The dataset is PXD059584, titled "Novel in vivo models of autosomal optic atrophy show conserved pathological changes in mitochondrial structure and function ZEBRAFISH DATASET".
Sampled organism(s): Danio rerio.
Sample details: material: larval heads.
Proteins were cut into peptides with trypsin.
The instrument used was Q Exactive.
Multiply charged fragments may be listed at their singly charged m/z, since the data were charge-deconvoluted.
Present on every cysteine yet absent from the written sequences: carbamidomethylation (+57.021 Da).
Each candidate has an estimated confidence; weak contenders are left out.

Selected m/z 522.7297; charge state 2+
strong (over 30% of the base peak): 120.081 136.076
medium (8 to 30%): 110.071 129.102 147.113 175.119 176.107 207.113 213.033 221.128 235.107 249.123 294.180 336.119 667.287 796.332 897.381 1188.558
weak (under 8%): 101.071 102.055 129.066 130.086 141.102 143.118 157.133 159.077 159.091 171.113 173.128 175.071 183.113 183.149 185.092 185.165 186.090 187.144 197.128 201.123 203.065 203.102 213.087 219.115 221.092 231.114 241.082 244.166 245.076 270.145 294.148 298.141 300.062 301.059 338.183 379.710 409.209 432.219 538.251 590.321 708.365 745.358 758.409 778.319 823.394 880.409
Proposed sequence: FTEEEDFK
Match confidence: confident
Chemical formula: C47H65N9O18
Calculated mass: 1043.4448 Da
Precursor error: +0.1 ppm
Share of listed intensity explained: 48%
Cleavages seen: 7 of 7
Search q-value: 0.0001
Organism: Danio rerio
Neutral mass: 1043.445 Da
Peaks accounted for: 102.055 is imm(E), 120.081 is imm(F), 129.102 is y(1)-18, 130.086 is y(1)-17, 147.113 is y(1), 221.128 is a(2), 231.114 is b(2)-18, 245.076 is internal-ED, 249.123 is b(2), 294.180 is y(2), 409.209 is y(3), 538.251 is y(4), 667.287 is y(5), 778.319 is y(6)-18, 796.332 is y(6), 897.381 is y(7)